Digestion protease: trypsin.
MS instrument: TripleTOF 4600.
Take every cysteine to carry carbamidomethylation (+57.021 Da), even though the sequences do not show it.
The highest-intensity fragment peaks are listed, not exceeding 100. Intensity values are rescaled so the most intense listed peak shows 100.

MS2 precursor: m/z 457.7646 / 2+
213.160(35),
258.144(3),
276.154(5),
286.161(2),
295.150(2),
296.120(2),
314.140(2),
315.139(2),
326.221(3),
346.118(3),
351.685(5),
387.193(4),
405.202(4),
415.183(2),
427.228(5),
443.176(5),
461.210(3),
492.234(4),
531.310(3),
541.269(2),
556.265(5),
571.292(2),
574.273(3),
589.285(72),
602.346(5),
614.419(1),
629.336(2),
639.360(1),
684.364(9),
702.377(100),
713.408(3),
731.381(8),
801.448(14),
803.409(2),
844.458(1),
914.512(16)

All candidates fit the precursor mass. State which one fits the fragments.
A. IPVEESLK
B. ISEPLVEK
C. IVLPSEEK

The answer is C, IVLPSEEK. Matching b and y ions: 1 for A, 3 for B and 10 for C.

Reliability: confident
Peak assignments:
- b2, 213.160
- y2-H2O, 258.144
- y2, 276.154
- y5++, 295.150
- y6++, 351.685
- y3-H2O, 387.193
- y3, 405.202
- internal PSEE, 443.176
- y4, 492.234
- y5, 589.285
- b6, 639.360
- y6-H2O, 684.364
- y6, 702.377
- y7, 801.448